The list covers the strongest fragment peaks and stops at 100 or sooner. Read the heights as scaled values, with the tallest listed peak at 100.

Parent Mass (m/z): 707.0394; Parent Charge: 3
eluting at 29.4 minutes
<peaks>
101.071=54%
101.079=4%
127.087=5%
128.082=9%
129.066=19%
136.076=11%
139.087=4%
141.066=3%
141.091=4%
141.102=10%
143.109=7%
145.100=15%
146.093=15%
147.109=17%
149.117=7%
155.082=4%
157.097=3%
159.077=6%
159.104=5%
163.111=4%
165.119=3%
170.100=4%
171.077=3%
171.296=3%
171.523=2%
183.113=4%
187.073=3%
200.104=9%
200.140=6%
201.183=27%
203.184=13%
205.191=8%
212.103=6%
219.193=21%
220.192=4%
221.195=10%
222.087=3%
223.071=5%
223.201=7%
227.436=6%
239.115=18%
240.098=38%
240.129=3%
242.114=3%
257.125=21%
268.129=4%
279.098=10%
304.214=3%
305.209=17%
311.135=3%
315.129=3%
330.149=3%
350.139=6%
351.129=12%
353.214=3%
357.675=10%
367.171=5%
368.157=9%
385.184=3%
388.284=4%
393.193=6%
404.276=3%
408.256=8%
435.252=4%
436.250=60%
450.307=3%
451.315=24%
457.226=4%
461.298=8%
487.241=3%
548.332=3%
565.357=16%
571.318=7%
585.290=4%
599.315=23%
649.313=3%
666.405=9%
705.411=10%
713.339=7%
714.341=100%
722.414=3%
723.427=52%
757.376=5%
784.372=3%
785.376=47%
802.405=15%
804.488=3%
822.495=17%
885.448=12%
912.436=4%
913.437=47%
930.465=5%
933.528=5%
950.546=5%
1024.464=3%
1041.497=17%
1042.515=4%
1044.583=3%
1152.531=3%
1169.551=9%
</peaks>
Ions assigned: {"y1": 451.315, "y2": 565.357, "y3": 666.405, "y4": 723.427, "y5": 822.495, "y6": 950.546, "b1": 436.250, "b2": 599.315, "b3": 714.341, "b4": 785.376, "b5": 913.437, "b6": 1041.497, "b7": 1169.551, "y2-NH3": 548.332, "y4-H2O": 705.411, "y4-H2O(2+)": 353.214, "y5-H2O": 804.488, "y6-NH3": 933.528, "b6-NH3": 1024.464, "b7-NH3": 1152.531, "a1": 408.256, "a2": 571.318, "int GT-H2O": 141.066, "int VG": 157.097, "int GT": 159.077, "int AQ": 200.104, "int QQ": 257.125, "int YD": 279.098, "int DAQ": 315.129, "int QQQ": 385.184, "imm. Q": 101.071, "imm. Y": 136.076, "intact tag": 305.209}
Proposed sequence: [+304.2054]-MYDAQQQQVGTNK[+304.2054]
Chance of being right: 0.99
Formula: C76[13C]14H147N25[15N]2O29S
Monoisotopic mass: 2118.0989 Da
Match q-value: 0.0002
Precursor neutral mass: 2118.096 Da
Residues whose order the peaks leave open: none

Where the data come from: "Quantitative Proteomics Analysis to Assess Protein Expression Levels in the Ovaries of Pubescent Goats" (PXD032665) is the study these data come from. This one is from Capra hircus. Conditions of this sample: strain: Anhui white goat; material: ovary; itraq mix: prepubertal and pubertal ovaries. The peptides come from proteins digested with trypsin. Mass spectrometer used: Q Exactive HF.